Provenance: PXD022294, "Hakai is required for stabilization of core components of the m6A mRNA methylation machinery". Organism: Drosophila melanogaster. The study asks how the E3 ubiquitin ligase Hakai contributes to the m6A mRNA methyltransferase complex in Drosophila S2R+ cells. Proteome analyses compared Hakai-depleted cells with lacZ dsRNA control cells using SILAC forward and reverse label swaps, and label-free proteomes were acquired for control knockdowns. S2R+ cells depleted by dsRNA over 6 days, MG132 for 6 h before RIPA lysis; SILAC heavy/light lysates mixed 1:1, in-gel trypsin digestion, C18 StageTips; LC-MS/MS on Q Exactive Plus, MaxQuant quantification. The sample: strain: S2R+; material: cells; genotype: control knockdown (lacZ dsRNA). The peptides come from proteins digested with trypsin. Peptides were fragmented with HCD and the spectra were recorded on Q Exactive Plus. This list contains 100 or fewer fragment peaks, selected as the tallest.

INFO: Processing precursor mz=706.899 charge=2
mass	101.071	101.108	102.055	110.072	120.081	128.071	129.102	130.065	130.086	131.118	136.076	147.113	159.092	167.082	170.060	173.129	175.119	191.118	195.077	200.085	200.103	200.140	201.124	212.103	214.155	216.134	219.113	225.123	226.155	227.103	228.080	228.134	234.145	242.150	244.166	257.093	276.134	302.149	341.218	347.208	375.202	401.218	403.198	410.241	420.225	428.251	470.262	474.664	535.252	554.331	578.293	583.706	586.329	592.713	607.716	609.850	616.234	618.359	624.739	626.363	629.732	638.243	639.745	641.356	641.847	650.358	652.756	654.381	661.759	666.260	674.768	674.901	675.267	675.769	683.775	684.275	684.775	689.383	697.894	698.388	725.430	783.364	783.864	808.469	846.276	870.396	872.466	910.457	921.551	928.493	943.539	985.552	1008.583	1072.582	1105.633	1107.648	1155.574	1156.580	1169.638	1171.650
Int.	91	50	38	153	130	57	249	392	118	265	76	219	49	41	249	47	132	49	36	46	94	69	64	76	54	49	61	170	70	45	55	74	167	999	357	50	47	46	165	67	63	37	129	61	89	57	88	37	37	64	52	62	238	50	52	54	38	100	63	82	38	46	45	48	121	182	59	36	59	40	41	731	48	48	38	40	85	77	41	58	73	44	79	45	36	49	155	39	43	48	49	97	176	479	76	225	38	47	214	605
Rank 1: IQVSIM[Oxidation]VRPEPK (99%)
PTMs: oxidation on M6
Chemical formula: C62H109N17O18S
Monoisotopic mass: 1411.7857 Da
Bond coverage: 10 of 11
Protein's organism: Drosophila melanogaster
Order not shown by the fragments: P9-E10
Assignments: y1 147.113, y2 244.166, y4 470.262, y5 626.363, y6 725.430, y7 872.466, y8 985.552, y9 1072.582, y10 1171.650, y10(2+) 586.329, y11(2+) 650.358, b2 242.150, b3 341.218, b4 428.251, b8 943.539, b10 1169.638, y1-H2O 129.102, y1-NH3 130.086, y2-H2O 226.155, y7-CH4SO 808.469, y8-CH4SO 921.551, y9-CH4SO 1008.583, y10-CH4SO 1107.648, y10-CH4SO(2+) 554.331, y11-CH4SO(2+) 618.359, y11-H2O(2+) 641.356, y11-NH3(2+) 641.847, b2-NH3 225.123, b4-H2O 410.241, b10-CH4SO 1105.633, a2 214.155, prec-CH4SO(2+) 674.901, prec-H2O(2+) 697.894, prec-NH3(2+) 698.388, internal SI-CO 173.129, internal QV-CO 200.140, internal SI 201.124, internal PE 227.103, internal QV 228.134, imm Q 101.071, imm K 101.108, imm E 102.055